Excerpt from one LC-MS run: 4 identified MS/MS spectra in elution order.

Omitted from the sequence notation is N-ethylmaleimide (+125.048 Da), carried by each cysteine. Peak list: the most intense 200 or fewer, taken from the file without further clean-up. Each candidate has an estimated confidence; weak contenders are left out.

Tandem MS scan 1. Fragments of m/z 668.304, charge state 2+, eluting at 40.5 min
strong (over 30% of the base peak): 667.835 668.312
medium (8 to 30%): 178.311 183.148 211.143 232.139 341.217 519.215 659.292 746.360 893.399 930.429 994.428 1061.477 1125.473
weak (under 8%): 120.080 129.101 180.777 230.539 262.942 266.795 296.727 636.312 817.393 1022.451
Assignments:
y2 232.139
y5 519.215
y9 994.428
y10 1125.473
b2 211.143
b7 817.393
y9-CH4SO 930.429
a2 183.148
parent-H2O 2+ 659.292
Interpretation: PLMTM[Oxidation]NIGDDGR
How sure: good, 85%
Competing matches: none in contention

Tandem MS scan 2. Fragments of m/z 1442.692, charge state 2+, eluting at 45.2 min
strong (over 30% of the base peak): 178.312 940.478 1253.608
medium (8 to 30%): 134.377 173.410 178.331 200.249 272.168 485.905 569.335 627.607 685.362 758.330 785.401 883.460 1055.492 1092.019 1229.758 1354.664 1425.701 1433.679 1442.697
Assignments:
y2 272.168
y6 685.362
y8 883.460
y9 940.478
y10 1055.492
y12 1253.608
y13 1354.664
y14 1425.701
y21 2+ 1092.019
b6-H2O 569.335
b8-H2O 785.401
parent-H2O 2+ 1433.679
parent 2+ 1442.697
Interpretation: ATVTTLDTPNSTEQATPTN[Deamidated]GPTPSQTPR
How sure: good, 90%
Competing matches: none in contention

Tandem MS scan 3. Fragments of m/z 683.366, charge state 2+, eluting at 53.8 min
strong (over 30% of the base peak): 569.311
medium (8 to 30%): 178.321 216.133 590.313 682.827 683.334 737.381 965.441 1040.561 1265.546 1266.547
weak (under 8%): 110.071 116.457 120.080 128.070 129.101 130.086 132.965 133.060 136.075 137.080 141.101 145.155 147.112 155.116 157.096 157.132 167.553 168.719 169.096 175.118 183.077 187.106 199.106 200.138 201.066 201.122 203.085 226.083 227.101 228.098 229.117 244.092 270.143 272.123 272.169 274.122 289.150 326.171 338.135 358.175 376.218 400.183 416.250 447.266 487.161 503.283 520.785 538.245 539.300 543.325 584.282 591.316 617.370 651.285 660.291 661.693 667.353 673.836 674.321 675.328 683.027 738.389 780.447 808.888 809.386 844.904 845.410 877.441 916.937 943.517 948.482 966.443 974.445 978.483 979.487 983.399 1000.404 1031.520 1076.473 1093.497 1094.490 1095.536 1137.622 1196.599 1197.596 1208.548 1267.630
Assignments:
y1 175.118
y5 539.300
y6 667.353
y7 780.447
y8 943.517
y9 1040.561
y9 2+ 520.785
y10 1137.622
y10 2+ 569.311
b2 229.117
b3 326.171
a2 201.122
int. PPY 358.175
Imm-H 110.071
Imm-Y 136.075
Interpretation: DLPPYIQGVAHR
How sure: firm, 99%
Competing matches: none in contention

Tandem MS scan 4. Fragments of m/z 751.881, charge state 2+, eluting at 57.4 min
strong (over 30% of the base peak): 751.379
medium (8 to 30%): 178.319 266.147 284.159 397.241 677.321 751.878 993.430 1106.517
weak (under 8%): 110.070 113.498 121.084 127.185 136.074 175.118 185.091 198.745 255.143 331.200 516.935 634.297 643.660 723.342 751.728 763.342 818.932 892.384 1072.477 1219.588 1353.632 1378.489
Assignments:
y6 634.297
y7 763.342
y8 892.384
y9 993.430
y10 1106.517
y11 1219.588
b2 185.091
b3 284.159
b4 397.241
b3-H2O 266.147
parent 2+ 751.878
Interpretation: PSVLLTEEGDLSDK
How sure: firm, 99%
Competing matches: none in contention

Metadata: The study's record names Yarrowia lipolytica and Rhodotorula toruloides. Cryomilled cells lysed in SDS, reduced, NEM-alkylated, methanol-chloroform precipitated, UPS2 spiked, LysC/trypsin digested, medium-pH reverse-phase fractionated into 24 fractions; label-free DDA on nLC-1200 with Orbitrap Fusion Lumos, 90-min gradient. Sample details: strain: IFO0880; material: cells; method: label-free data-dependent acquisition, Orbitrap Fusion Lumos. The protease here was trypsin. For these spectra the fragmentation method was HCD.